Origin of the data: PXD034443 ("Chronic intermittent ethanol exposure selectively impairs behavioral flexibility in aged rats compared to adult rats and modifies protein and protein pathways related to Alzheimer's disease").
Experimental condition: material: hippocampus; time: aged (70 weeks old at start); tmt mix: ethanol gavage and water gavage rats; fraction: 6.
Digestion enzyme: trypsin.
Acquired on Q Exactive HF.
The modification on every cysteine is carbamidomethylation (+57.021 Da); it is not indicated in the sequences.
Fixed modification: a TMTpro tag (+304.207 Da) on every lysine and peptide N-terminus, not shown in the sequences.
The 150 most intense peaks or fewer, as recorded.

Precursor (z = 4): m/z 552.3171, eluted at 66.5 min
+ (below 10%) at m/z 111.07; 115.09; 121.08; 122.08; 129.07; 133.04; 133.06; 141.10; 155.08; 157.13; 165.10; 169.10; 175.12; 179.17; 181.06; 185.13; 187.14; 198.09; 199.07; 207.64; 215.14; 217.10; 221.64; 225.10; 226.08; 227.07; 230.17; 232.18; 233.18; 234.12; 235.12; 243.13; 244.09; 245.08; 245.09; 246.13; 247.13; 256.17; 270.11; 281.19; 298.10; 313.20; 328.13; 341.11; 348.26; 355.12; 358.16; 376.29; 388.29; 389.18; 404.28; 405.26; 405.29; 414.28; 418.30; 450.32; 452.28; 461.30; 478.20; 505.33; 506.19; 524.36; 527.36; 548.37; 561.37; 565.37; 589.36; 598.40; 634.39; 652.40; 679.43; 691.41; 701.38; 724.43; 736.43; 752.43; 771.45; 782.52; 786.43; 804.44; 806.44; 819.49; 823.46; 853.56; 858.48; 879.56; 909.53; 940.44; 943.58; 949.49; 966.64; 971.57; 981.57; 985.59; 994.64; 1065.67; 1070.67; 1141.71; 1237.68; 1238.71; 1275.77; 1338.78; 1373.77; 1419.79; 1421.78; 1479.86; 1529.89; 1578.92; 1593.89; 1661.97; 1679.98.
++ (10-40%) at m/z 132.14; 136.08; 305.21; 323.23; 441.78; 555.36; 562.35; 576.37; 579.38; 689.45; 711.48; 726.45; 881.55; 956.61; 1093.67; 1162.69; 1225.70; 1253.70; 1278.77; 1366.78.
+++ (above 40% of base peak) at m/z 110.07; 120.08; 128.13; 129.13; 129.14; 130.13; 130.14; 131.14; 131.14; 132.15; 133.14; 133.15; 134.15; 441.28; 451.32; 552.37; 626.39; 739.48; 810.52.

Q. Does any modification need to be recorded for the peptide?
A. No modification to report.

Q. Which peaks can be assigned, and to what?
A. [(110.07, "imm H"), (111.07, "imm H iso1"), (120.08, "imm F"), (121.08, "imm F iso1"), (128.13, "reporter ion"), (129.13, "reporter ion"), (129.14, "reporter ion"), (130.13, "reporter ion"), (130.14, "reporter ion"), (131.14, "reporter ion"), (131.14, "reporter ion"), (132.14, "reporter ion"), (132.15, "reporter ion"), (133.14, "reporter ion"), (133.15, "reporter ion"), (134.15, "reporter ion"), (157.13, "int. LA-CO"), (185.13, "int. LA"), (215.14, "int. LE-CO"), (221.64, "b1²⁺"), (227.07, "int. ED-H2O"), (243.13, "int. LE"), (244.09, "int. DQ"), (245.08, "int. ED"), (256.17, "int. AIA"), (305.21, "whole tag"), (358.16, "int. LED"), (414.28, "a1"), (441.28, "b6²⁺"), (441.78, "b6²⁺ iso1"), (451.32, "y1"), (527.36, "a2"), (555.36, "b2"), (561.37, "y2-H2O"), (579.38, "y2"), (598.40, "a3"), (626.39, "b3"), (711.48, "a4"), (726.45, "y3"), (739.48, "b4"), (782.52, "a5"), (810.52, "b5"), (823.46, "y4-NH3"), (853.56, "a6"), (881.55, "b6"), (966.64, "a7"), (994.64, "b7"), (1238.71, "b9")]

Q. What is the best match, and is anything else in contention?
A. HLAIAALEDQNFQK
Confidence: secure, 99%

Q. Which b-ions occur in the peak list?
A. b1, b2, b3, b4, b5, b6, b7 and b9.

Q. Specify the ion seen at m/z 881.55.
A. m/z 881.55 is assigned as b6, that is, the first 6 residues (HLAIAA), charge 1+.